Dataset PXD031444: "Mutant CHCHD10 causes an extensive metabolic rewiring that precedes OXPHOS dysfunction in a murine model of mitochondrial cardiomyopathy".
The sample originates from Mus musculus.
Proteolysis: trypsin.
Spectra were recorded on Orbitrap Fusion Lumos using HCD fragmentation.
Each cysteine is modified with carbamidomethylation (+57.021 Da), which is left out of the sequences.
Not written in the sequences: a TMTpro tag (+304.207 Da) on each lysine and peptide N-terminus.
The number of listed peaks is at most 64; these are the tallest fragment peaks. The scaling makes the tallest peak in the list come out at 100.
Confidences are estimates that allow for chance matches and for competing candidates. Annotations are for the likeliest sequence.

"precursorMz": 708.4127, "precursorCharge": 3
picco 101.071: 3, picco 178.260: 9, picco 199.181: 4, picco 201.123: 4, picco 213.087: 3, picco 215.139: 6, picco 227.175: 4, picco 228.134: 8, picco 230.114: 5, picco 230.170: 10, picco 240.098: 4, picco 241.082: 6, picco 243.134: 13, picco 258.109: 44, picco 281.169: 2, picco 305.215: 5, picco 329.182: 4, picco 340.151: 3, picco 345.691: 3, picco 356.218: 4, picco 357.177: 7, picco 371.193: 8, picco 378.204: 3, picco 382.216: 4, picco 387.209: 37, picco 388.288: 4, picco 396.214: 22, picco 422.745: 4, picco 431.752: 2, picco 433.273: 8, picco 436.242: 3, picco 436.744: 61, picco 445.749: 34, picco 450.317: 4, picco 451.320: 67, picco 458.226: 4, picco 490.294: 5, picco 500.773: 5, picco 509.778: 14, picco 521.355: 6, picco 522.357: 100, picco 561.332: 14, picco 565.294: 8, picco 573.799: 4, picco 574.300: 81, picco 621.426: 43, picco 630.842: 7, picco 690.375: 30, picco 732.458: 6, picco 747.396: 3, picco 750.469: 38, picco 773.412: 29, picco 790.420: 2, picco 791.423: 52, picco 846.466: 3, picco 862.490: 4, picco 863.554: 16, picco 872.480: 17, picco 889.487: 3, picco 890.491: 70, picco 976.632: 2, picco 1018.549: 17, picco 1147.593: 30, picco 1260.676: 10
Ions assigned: 451.32: y1 +K | 522.36: y2 +A | 621.43: y3 +V | 750.47: y4 +E | 863.55: y5 +L | 976.63: y6 +L | 433.27: b1 +Q | 490.29: b2 +G | 561.33: b3 +A | 690.38: b4 +E | 791.42: b5 +T | 890.49: b6 +V | 1018.55: b7 +Q | 1147.59: b8 +E | 1260.68: b9 +L | 732.46: y4-H2O | 773.41: b5-H2O | 872.48: b6-H2O | 862.49: a6 | 199.18: int. LL-CO | 201.12: int. TV | 215.14: int. EL-CO | 227.18: int. LL | 228.13: int. VQ | 230.11: int. QE-CO | 240.10: int. QE-H2O | 243.13: int. EL | 258.11: int. QE | 329.18: int. TVQ | 356.22: int. ELL | 357.18: int. VQE | 371.19: int. QEL | 458.23: int. ETVQ | 101.07: Q immonium | 305.22: intact tag
Proposed sequence: QGAETVQELLEVAK, 0.99
Modifications: only the fixed ones
Elemental formula: C81[13C]14H161N19[15N]4O30
Error: +1.5 ppm
Protein match: Ectonucleoside triphosphate diphosphohydrolase 5 (Entpd5, Q9WUZ9)
Protein positions: 98-111